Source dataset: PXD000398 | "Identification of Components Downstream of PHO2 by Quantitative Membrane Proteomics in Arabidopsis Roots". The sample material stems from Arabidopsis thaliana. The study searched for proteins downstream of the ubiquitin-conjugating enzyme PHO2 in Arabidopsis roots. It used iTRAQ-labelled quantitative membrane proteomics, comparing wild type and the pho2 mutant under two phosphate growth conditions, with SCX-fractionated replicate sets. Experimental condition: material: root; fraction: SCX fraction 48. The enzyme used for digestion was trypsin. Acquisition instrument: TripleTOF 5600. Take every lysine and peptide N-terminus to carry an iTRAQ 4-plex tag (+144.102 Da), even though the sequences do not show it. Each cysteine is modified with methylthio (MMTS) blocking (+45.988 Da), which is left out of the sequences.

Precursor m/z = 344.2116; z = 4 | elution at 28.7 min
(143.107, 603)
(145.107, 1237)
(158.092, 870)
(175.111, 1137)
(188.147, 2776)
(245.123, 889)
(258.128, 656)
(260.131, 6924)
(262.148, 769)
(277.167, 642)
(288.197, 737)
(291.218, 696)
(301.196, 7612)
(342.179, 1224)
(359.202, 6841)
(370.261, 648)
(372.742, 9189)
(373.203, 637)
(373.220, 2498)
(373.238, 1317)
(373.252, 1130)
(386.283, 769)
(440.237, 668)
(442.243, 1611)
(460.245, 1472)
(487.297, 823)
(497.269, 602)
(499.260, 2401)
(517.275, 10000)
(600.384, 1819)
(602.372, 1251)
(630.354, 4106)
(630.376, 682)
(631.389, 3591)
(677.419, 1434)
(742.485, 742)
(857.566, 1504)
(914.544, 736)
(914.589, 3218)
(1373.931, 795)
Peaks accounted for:
262.148: y2
359.202: y3
631.389: y4
372.742: y5^2
857.566: y6
914.589: y7
260.131: b1
373.220: b2
460.245: b3
517.275: b4
630.354: b5
158.092: y1-NH3
245.123: y2-NH3
342.179: y3-NH3
442.243: b3-H2O
499.260: b4-H2O
145.107: whole tag
First choice: DISGIIKPSR
Match probability: 99%
Molecular formula: C55[13C]6H108N16[15N]2O17
From protein: ABC transporter G family member 34 (ABCG34, Q7PC87)
Position in protein: 191-200
Species: Arabidopsis thaliana
Stretches of unproven order: S9-R10